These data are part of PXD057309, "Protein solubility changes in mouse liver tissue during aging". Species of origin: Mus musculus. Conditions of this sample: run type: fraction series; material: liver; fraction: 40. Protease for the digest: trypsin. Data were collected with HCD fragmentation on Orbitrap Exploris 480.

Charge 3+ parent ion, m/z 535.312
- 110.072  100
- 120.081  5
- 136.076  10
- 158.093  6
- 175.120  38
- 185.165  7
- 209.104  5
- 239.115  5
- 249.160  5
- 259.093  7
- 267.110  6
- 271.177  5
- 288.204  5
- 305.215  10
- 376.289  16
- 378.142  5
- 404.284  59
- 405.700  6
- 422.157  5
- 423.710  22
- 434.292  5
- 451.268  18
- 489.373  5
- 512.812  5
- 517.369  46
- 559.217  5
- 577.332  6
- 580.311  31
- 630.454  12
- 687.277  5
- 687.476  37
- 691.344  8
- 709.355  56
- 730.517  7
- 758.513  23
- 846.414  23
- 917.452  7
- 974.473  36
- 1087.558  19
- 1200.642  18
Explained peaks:
  175.120 y1
  288.204 y2
  451.268 y3
  580.311 y4
  709.355 y5
  846.414 y6
  423.710 y6++
  917.452 y7
  974.473 y8
  1087.558 y9
  1200.642 y10
  404.284 b1
  517.369 b2
  630.454 b3
  687.476 b4
  758.513 b5
  512.812 b7++
  577.332 b8++
  158.093 y1-NH3
  271.177 y2-NH3
  691.344 y5-H2O
  376.289 a1
  489.373 a2
  730.517 a5
  209.104 internal-AH
  239.115 internal-HE-CO
  259.093 internal-EE
  267.110 internal-HE
  422.157 internal-EEY
  559.217 internal-HEEY
  110.072 imm. H
  136.076 imm. Y
  305.215 intact tag
Putative peptide: (+304.21)-VILGAHEEYIR 0.99
Modifications: a TMTpro tag on the N-terminus; Chemical formula: C67[13C]7H119N17[15N]2O20; Calculated mass: 1602.9054 Da; Source protein: Plasminogen (Plg, P20918); Taxon: Mus musculus; Precursor neutral mass: 1602.914 Da; Residues whose order the peaks leave open: none